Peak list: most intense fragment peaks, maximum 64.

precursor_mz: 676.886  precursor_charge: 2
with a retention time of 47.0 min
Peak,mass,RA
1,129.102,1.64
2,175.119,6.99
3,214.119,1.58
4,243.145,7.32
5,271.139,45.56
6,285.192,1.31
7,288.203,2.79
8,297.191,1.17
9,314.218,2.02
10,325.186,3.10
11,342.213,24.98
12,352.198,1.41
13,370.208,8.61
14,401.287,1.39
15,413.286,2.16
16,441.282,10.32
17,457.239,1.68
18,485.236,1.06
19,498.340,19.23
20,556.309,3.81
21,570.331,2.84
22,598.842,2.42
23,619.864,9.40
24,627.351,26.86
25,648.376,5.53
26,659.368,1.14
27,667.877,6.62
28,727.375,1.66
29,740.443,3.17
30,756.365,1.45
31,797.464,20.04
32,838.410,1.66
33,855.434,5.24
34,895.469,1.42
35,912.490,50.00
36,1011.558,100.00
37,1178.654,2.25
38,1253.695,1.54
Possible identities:
  VK(+114.04)VDGNQPLIR	0.70
Peak assignments: y1 175.119, y2 288.203, a2 314.218, b2-NH3 325.186, b2 342.213, y3 401.287, a3 413.286, b3 441.282, int(K(+114.04)VD) 457.239, y4 498.340, b4 556.309, y10 2+ 627.351, precursor-H2O 2+ 667.877, b6 727.375, y6 740.443, y7 797.464, b7-NH3 838.410, b7 855.434, y8-NH3 895.469, y8 912.490, y9 1011.558, b10 1178.654, y10 1253.695

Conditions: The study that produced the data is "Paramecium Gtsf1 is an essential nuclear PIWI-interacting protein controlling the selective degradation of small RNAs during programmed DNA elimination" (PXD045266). Sample source (organism): Paramecium triaurelia. Experimental condition: strain: 51; material: whole cells; time: about 1.5 h before onset of autogamy; extract: anti-FLAG immunoprecipitation. enzyme=trypsin. The mass spectrometer was LTQ Orbitrap Elite.